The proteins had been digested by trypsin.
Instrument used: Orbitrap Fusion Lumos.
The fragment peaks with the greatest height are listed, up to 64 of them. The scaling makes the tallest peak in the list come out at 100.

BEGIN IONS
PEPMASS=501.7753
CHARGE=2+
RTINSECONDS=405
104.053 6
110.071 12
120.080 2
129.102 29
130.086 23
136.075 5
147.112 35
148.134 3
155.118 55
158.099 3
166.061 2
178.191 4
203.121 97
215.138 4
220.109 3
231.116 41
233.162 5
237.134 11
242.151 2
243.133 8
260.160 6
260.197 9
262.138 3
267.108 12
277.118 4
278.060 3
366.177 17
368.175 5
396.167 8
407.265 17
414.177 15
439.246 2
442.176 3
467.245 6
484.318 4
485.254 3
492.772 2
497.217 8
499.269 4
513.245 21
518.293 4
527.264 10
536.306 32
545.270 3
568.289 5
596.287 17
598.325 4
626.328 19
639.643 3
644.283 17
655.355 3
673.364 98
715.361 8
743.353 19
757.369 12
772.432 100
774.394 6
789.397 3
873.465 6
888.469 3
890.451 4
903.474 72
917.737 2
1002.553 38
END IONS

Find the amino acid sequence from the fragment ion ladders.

The precursor at m/z 501.7753 with charge 2+ has a neutral mass of 1001.536 Da.

Take water plus a proton (19.018) as the start and read the y series from the C-terminus:
y1 147.112: +128.094 = K
y2 260.197: +113.085 = L/I
y3 407.265: +147.068 = F
y4 536.306: +129.041 = E
y5 673.364: +137.058 = H
y6 772.432: +99.068 = V
y7 903.474: +131.042 = M
Gap from the last y ion to MH+: 99.07 = V

Starting from a proton (1.007), the b series reads from the N-terminus:
b2 231.116: +230.109 = a mass that would fit E + T, or M + V
b4 467.245: +236.129 = a mass that would fit H + V
b5 596.287: +129.042 = E
b6 743.353: +147.066 = F
Subtract the last b ion from the whole peptide (MH+, less water): 241.18 = a mass that would fit K + L/I

Match = VMVHEFIK, mass (calc.) = 1001.537 Da. These steps cannot tell L from I.

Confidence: 0.99
Labelled peaks: 104.053 Imm-M; 110.071 Imm-H; 120.080 Imm-F; 129.102 y1-H2O; 130.086 y1-NH3; 147.112 y1; 203.121 a2; 231.116 b2; 237.134 internal VH; 260.197 y2; 267.108 internal HE; 277.118 internal EF; 366.177 internal VHE; 368.175 internal MVH; 396.167 internal HEF-H2O; 407.265 y3; 414.177 internal HEF; 439.246 a4; 467.245 b4; 492.772 precursor-H2O++; 497.217 internal MVHE; 513.245 internal VHEF; 518.293 y4-H2O; 536.306 y4; 568.289 a5; 596.287 b5; 655.355 y5-H2O; 673.364 y5; 715.361 a6; 743.353 b6; 772.432 y6; 903.474 y7